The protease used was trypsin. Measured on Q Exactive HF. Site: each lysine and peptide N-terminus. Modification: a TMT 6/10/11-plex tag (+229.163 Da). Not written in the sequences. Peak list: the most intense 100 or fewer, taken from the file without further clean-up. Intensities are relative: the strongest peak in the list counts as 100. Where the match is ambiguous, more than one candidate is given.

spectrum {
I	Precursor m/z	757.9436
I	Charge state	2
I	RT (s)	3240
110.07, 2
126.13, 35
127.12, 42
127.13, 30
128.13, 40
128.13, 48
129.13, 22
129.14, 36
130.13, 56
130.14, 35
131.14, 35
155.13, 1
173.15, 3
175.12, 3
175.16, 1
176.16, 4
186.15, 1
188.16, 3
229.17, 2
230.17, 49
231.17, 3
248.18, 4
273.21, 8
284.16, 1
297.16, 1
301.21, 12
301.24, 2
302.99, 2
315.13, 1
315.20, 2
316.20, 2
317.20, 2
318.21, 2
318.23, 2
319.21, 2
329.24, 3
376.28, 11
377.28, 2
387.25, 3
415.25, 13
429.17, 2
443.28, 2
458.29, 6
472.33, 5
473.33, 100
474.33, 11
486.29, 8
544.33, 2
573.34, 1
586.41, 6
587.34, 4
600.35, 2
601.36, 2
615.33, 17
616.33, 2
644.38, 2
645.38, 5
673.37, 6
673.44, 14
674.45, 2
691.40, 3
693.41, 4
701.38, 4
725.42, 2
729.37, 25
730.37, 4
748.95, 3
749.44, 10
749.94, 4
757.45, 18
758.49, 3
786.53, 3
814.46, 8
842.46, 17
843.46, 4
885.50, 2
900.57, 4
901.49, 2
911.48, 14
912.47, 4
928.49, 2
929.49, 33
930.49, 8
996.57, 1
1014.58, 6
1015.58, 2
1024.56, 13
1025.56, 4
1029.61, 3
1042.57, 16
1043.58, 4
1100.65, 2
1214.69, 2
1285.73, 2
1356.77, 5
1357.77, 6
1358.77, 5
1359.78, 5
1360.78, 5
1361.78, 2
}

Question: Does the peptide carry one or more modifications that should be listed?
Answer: None to report.

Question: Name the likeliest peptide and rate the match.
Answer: {"ANAENISIPK": "near certain"}

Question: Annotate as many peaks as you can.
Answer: 126.13 is reporter, 127.12 is reporter, 127.13 is reporter, 128.13 is reporter, 128.13 is reporter, 129.13 is reporter, 129.14 is reporter, 130.13 is reporter, 130.14 is reporter, 131.14 is reporter, 230.17 is whole tag, 231.17 is whole tag isotope, 273.21 is a1, 301.21 is b1, 315.13 is internal NAE, 376.28 is y1, 377.28 is y1 isotope, 387.25 is a2, 415.25 is b2, 429.17 is internal NAEN, 458.29 is a3, 473.33 is y2, 474.33 is y2 isotope, 486.29 is b3, 586.41 is y3, 587.34 is a4, 615.33 is b4, 616.33 is b4 isotope, 673.44 is y4, 674.45 is y4 isotope, 701.38 is a5, 729.37 is b5, 730.37 is b5 isotope, 748.95 is p-H2O^2+, 749.44 is p-NH3^2+, 749.94 is p-NH3^2+ isotope, 786.53 is y5, 814.46 is a6, 842.46 is b6, 843.46 is b6 isotope, 900.57 is y6, 901.49 is a7, 911.48 is b7-H2O, 912.47 is b7-H2O isotope, 929.49 is b7, 930.49 is b7 isotope, 1014.58 is a8, 1015.58 is a8 isotope, 1024.56 is b8-H2O, 1025.56 is b8-H2O isotope, 1029.61 is y7, 1042.57 is b8, 1043.58 is b8 isotope, 1100.65 is y8, 1214.69 is y9